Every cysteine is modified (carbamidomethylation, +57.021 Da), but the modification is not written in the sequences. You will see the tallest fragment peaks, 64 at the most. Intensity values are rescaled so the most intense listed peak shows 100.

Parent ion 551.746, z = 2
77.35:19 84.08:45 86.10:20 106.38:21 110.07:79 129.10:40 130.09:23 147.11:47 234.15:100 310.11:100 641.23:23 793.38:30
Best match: DGHMAEIDSK [0.90]
Mods: none | Organism: Streptococcus pneumoniae | Observed mass: 1101.477 Da
Peaks accounted for: y1 = 147.11; y2 = 234.15; y7 = 793.38; b3 = 310.11; b6 = 641.23; y1-H2O = 129.10; y1-NH3 = 130.09; imm K-NH3 = 84.08; imm L/I = 86.10; imm H = 110.07

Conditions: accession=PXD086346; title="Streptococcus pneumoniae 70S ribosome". Species sampled: Streptococcus pneumoniae TIGR4. Sample conditions: strain: TIGR4; material: purified 70S ribosome; extract: in-gel trypsin digest, three gel slices. Protease: trypsin. Tandem mass spectra were obtained on Q Exactive HF.